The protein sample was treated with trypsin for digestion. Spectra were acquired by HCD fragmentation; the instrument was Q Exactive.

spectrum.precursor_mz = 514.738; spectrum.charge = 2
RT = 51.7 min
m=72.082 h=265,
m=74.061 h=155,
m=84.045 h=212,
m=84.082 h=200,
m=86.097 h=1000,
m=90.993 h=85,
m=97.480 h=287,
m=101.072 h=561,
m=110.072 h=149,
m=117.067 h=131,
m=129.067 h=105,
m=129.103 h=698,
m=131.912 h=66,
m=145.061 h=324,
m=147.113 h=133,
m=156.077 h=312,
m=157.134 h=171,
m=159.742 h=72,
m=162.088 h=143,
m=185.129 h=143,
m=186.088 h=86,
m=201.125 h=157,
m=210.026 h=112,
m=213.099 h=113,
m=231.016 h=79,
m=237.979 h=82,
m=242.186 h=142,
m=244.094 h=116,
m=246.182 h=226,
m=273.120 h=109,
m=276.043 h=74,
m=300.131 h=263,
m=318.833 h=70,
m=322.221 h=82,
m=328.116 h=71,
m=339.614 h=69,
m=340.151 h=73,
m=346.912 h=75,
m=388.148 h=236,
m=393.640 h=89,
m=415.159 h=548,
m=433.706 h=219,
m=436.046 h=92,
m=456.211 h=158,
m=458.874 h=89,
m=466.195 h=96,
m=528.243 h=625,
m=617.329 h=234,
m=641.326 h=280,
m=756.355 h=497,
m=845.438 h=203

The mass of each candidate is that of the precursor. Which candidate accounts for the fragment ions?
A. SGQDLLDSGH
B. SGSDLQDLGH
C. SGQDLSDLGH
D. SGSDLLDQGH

Select A (SGQDLLDSGH).

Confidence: 99%
Matched peaks: 86.097 -> imm. L/I, 528.243 -> y5, 101.072 -> imm. Q, 415.159 -> y4, 756.355 -> y7, 145.061 -> b2, 156.077 -> y1, 641.326 -> y6, 300.131 -> y3, 388.148 -> b4, 433.706 -> y8-18(2+), 84.045 -> imm. Q-17, 110.072 -> imm. H, 117.067 -> a2, 244.094 -> internal-QD, 213.099 -> y2, 273.120 -> b3, 186.088 -> internal-GQ